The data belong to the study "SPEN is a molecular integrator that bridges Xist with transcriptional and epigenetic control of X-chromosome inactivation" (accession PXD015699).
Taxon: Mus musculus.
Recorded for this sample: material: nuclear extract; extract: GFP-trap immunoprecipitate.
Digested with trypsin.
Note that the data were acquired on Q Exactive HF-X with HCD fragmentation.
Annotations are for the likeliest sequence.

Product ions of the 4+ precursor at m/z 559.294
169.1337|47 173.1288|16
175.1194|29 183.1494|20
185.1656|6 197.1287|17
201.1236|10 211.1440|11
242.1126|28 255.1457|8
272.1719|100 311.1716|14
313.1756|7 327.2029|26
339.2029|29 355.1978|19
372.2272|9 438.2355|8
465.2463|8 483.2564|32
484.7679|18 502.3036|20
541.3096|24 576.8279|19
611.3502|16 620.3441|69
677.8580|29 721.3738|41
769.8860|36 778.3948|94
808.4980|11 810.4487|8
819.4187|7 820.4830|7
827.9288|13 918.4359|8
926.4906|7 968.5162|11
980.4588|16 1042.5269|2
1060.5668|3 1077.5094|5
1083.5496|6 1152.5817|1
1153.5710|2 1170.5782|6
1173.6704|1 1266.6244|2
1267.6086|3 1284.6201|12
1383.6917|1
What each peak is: 169.13 int. PV-CO | 175.12 y1+ | 183.15 int. PL-CO | 197.13 int. PV | 211.14 int. PL | 242.11 b3+ | 255.15 y2-NH3+ | 272.17 y2+ | 311.17 int. PVN | 327.20 a4+ | 339.20 int. PLQ | 355.20 b4+ | 465.25 b5-H2O+ | 483.26 b5+ | 484.77 y8++ | 541.31 y9++ | 576.83 y10++ | 611.35 y5+ | 620.34 y11++ | 677.86 y12++ | 721.37 y13++ | 769.89 y14-NH3++ | 778.39 y14++ | 819.42 y15-NH3++ | 827.93 y15++ | 1266.62 b13+
Peptide: SGPLQPVNSDSALNSRPLEPR - 0.99
PTMs: none | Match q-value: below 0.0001 | Protein match: Rac GTPase-activating protein 1 (Racgap1, Q9WVM1) | Location: 250-270 | Protein's organism: Mus musculus | Observed mass: 2233.147 Da